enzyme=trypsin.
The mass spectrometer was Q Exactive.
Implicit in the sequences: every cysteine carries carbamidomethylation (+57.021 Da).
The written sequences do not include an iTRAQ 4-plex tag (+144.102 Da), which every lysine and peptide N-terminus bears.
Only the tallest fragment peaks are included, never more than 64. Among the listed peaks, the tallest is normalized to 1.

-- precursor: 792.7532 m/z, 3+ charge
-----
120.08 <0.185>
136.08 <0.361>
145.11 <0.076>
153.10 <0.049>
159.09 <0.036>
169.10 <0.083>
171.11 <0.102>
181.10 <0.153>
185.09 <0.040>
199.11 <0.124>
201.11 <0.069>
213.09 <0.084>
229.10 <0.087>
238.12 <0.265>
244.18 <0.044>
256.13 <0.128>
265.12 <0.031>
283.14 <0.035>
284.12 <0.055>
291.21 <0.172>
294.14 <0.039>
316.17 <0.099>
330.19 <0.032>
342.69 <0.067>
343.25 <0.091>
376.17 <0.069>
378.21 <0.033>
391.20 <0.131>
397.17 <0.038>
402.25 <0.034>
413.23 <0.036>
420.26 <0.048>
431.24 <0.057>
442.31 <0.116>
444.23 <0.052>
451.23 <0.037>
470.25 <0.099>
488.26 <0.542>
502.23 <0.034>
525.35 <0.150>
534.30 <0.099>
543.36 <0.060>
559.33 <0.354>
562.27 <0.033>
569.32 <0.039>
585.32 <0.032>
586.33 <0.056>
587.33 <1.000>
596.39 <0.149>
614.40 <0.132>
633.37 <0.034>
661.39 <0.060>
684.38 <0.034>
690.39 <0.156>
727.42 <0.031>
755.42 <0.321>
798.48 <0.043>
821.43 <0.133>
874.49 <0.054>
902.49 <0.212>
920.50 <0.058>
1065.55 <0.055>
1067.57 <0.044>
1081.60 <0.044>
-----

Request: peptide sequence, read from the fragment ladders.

The neutral mass is 2375.238 Da for the 3+ precursor at m/z 792.7532.

The y ions, taken from the C-terminus, build up from water plus a proton (19.018):
y1 291.21: +272.19 = K(+144.10)
y2 420.26: +129.05 = E
y3 534.30: +114.04 = N
y4 633.37: +99.07 = V
y5 690.39: +57.02 = G
y6 821.43: +131.04 = M
y7 920.50: +99.07 = V
y8 1067.57: +147.07 = F
Between the last y ion and the whole peptide (MH+): 1308.68 = residues not identified by this step

b ladder from the N-terminus, baseline proton = 1.007:
b1 244.18: +243.17 = V with the terminal +144.10
b2 343.25: +99.07 = V
b3 442.31: +99.06 = V
b4 543.36: +101.05 = T
b5 614.40: +71.04 = A
b7 798.48: +184.08 = a gap (could be P + S, in either order)
b? 1081.60: +283.12 = a gap (could be P + W, in either order)

Joining the ladders at b 1081.60 and y 1067.57: 228.08 = a gap (could be M + P, or N + N, in either order)

The steps fix VVVTA[gap 184.08][gap 283.12][gap 228.08]FVMGVNEK, where a mass stands for residues that they leave open.

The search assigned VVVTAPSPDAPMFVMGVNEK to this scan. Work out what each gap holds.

Gap 184.08 -> PS (184.085)
Gap 283.12 -> PDA (283.117)
Gap 228.08 -> PM (228.093)
The peptide's calculated mass is 2375.247 Da.

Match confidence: almost certain, 99%
Marked peaks: 120.08 -> imm. F, 145.11 -> whole tag, 238.12 -> int APS-18, 244.18 -> b1, 256.13 -> int APS, 284.12 -> int PDA, 291.21 -> y1, 343.25 -> b2, 376.17 -> int PMF, 397.17 -> int PSPD, 402.25 -> y2-18, 420.26 -> y2, 442.31 -> b3, 525.35 -> b4-18, 534.30 -> y3, 543.36 -> b4, 596.39 -> b5-18, 614.40 -> b5, 633.37 -> y4, 690.39 -> y5, 798.48 -> b7, 821.43 -> y6, 902.49 -> y7-18, 920.50 -> y7, 1067.57 -> y8, 1081.60 -> b10